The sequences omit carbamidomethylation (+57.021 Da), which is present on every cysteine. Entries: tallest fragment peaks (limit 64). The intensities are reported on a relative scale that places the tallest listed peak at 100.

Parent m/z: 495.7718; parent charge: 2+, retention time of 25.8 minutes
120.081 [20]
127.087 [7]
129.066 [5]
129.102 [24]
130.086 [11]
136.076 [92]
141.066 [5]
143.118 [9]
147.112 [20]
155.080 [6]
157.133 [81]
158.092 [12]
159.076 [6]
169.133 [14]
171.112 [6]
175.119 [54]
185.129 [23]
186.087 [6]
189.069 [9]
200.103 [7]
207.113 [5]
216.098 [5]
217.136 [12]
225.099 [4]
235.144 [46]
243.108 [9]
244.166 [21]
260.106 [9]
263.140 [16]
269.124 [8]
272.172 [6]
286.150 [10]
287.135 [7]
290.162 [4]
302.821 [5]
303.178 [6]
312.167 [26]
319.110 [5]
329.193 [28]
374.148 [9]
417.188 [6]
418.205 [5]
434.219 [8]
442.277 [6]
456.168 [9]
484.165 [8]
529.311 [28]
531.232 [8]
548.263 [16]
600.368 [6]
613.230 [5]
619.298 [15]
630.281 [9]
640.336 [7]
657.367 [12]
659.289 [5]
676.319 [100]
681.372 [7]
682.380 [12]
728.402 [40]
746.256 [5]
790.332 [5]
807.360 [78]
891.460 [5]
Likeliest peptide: VYAQSIPGR
Confidence in the match: confident
Mods: none
Chemical formula: C44H71N13O13
Theoretical neutral mass: 989.5294 Da
Intensity explained: 36%
Bond coverage: 7 of 8
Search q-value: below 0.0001
Organism: Proteus mirabilis
Neutral mass: 989.529 Da
Residues whose order the peaks leave open: P7-G8
Fragment assignments: immonium Y = 136.076, y_1-17 = 158.092, y_1 = 175.119, a_2 = 235.144, b_2 = 263.140, int(AQS-18) = 269.124, int(AQS) = 287.135, y_3-17 = 312.167, y_3 = 329.193, y_4 = 442.277, y_5 = 529.311, y_6-17 = 640.336, y_6 = 657.367, y_7 = 728.402, y_8 = 891.460

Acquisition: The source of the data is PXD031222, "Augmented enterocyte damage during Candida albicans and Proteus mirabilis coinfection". The study covers Candida albicans and Proteus mirabilis HI4320. Pellets were bead-beaten in SDS lysis buffer; supernatants were concentrated on C4 SPE. Proteins were reduced, alkylated, acetone-precipitated and digested with trypsin/LysC. Nano-LC on a 50 cm C18 column, positive ESI, Q Exactive HF data-dependent Top15 HCD, label-free. Experimental condition: strain: HI4320; medium: KBM cell culture medium; treatment: none (unconditioned medium); time: 5 h. Protein cleavage by trypsin. Acquisition was done on Q Exactive HF.